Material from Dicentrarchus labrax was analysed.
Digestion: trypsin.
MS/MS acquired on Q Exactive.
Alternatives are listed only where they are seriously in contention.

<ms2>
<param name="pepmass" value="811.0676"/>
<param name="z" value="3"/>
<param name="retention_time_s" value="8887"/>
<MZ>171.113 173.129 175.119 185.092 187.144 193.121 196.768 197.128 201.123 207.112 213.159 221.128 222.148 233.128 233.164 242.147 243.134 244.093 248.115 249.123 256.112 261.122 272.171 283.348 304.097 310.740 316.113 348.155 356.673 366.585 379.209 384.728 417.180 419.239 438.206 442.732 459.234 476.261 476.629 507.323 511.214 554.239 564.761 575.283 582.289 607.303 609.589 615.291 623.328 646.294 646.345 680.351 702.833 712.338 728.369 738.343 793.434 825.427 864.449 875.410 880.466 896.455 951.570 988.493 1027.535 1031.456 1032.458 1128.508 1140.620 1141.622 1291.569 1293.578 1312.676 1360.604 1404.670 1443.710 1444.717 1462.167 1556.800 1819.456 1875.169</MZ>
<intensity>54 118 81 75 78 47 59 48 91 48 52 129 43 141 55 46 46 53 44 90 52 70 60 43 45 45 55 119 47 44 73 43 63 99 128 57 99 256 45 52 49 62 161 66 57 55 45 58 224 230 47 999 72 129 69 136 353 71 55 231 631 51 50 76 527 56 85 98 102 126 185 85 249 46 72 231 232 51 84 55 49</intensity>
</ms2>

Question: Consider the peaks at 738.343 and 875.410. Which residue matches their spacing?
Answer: Measured gap 137.067 versus residue mass 137.059: a match to histidine (H).

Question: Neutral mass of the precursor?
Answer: 2430.181 Da, found by subtracting 1.00728 from the m/z and multiplying the difference by 3.

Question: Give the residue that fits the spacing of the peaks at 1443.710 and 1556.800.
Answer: A residue mass of 113.084, that of leucine or isoleucine (L/I), matches the observed gap of 113.090.

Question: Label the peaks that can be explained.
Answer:
175.119 → y1
419.239 → y3
476.261 → y4
623.328 → y5
680.351 → y6
793.434 → y7
880.466 → y8
1027.535 → y9
1140.620 → y10
1312.676 → y12
1443.710 → y13
1556.800 → y14
261.122 → b2
348.155 → b3
511.214 → b4
738.343 → b6
875.410 → b7
438.206 → b7 2+
988.493 → b8
1291.569 → b11
646.294 → b11 2+
1404.670 → b12
702.833 → b12 2+
459.234 → y4-NH3
233.128 → a2
171.113 → int(LG)
173.129 → int(SL-CO)
185.092 → int(PS)
201.123 → int(SL)
304.097 → int(MGD)
379.209 → int(QHI)
417.180 → int(IMGD)
575.283 → int(PSYVQ)
712.338 → int(PSYVQH)
1141.622 → y10 iso1
1444.717 → y13 iso1

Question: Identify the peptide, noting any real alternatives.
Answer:
#1 YPSYVQHIMGDIFSLGFGPFR: very strong

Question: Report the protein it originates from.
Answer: Urocanate hydratase (A0A8C4FDF0), residues 562 to 582 (shared; other genes: 8).

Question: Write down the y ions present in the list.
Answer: y1, y3, y4, y5, y6, y7, y8, y9, y10, y12, y13 and y14.

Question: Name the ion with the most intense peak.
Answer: It is y6 at m/z 680.351: the last 6 residues (GFGPFR), charge 1+.

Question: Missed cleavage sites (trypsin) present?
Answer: None.